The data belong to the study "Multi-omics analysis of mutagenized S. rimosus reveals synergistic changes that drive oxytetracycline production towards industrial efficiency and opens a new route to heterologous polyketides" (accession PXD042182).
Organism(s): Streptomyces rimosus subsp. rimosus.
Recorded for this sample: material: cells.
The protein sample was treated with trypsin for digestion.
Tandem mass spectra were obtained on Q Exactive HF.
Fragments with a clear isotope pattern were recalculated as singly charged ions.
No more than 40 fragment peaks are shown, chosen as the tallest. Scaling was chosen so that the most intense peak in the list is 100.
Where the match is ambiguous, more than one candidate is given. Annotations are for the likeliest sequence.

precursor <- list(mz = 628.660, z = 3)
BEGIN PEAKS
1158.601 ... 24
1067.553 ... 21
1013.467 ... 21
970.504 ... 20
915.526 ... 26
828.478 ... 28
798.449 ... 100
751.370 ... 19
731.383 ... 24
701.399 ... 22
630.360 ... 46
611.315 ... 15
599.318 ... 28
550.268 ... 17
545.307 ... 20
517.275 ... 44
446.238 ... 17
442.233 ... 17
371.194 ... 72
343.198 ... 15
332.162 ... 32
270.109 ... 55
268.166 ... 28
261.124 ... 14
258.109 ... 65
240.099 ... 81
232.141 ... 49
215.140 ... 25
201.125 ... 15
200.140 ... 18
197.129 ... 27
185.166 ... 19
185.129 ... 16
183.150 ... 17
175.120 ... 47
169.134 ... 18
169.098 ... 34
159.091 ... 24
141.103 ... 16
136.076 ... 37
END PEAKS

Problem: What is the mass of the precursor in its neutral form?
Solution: Take the m/z, subtract 1.00728, multiply what remains by 3, and you get 1882.958 Da.

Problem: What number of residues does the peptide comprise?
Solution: A total of 19 residues.

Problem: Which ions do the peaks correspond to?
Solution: y1 +R 175.120, y2 +G 232.141, y4 +VD 446.238, y5 +A 517.275, y6 +L 630.360, y7 +A 701.399, y8 +P 798.449, y10 +GD 970.504, y11 +P 1067.553, b5 550.268, internal APV 268.166, internal PGD 270.109, internal APY 332.162, internal PYAPVA 599.318, immonium Y 136.076

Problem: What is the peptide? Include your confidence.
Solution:
1) FAPYAPVAPGDPALAVDGR 0.99

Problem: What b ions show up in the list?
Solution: b5.